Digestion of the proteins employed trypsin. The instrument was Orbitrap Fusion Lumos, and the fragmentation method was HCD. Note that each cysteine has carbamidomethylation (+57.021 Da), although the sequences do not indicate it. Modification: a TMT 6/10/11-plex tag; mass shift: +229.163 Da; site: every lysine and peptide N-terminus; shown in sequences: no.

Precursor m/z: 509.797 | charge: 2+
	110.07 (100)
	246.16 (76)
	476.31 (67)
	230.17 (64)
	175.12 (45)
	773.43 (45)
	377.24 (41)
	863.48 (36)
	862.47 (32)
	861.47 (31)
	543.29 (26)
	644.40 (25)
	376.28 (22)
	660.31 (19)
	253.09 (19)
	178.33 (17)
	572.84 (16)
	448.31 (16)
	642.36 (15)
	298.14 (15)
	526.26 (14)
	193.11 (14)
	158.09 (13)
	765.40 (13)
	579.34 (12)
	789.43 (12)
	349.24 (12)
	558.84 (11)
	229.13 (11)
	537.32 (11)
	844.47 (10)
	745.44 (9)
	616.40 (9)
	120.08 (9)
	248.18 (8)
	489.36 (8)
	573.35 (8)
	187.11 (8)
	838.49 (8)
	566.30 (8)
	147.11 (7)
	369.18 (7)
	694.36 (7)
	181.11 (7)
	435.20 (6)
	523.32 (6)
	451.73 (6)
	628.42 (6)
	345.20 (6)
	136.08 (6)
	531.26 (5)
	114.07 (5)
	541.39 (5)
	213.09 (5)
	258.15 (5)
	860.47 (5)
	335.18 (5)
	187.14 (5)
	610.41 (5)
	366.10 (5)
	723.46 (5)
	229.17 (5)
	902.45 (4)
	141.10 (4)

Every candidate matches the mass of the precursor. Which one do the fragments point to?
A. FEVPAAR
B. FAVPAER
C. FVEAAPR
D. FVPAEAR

Candidate D.

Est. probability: 95%
Marked peaks: 120.08 (immonium F), 158.09 (y1-NH3), 175.12 (y1), 229.13 (y2-NH3), 230.17 (whole tag), 246.16 (y2), 298.14 (int. PAE), 349.24 (a1), 369.18 (int. PAEA), 377.24 (b1), 448.31 (a2), 476.31 (b2), 526.26 (y5-NH3), 543.29 (y5), 616.40 (a4), 642.36 (y6), 644.40 (b4), 745.44 (a5), 773.43 (b5)